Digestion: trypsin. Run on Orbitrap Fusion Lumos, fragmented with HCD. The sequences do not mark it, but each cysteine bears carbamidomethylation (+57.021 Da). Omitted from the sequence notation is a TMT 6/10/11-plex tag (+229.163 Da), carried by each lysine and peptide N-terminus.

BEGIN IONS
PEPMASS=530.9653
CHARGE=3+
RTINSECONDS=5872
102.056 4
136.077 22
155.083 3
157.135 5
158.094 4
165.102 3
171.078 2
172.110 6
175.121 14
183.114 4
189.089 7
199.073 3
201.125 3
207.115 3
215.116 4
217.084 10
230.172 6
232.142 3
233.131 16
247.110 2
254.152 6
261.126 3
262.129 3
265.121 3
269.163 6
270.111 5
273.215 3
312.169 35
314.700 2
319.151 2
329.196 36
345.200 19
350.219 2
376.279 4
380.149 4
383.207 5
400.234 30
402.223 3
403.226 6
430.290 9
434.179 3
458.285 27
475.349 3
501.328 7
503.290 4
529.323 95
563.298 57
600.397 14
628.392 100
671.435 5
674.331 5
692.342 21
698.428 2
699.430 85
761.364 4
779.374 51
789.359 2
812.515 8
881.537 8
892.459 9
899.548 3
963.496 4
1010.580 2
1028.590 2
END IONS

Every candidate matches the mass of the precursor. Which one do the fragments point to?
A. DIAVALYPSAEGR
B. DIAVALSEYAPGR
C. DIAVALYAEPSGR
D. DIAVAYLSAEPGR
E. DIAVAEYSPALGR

B: DIAVALSEYAPGR. b and y ions that find a matching peak: 11 for A, 18 for B, 11 for C, 11 for D and 9 for E.

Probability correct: 0.99
What each peak is:
ion	m/z
Imm-E	102.056
Imm-Y	136.077
internal PG	155.083
y(1)-NH3	158.094
y(3)^2+	165.102
y(1)	175.121
internal LS-H2O	183.114
internal SE-CO	189.089
internal SE-H2O	199.073
internal LS	201.125
y(2)-NH3	215.116
internal SE	217.084
intact tag	230.172
y(2)	232.142
y(3)-NH3	312.169
y(3)	329.196
b(1)	345.200
internal SEY	380.149
y(4)-NH3	383.207
y(4)	400.234
a(2)	430.290
b(2)	458.285
a(3)	501.328
b(3)	529.323
y(5)	563.298
a(4)	600.397
b(4)	628.392
a(5)	671.435
y(6)-H2O	674.331
y(6)	692.342
b(5)	699.430
y(7)-H2O	761.364
y(7)	779.374
b(6)	812.515
b(7)-H2O	881.537
y(8)	892.459
b(7)	899.548
y(9)	963.496
b(8)-H2O	1010.580
b(8)	1028.590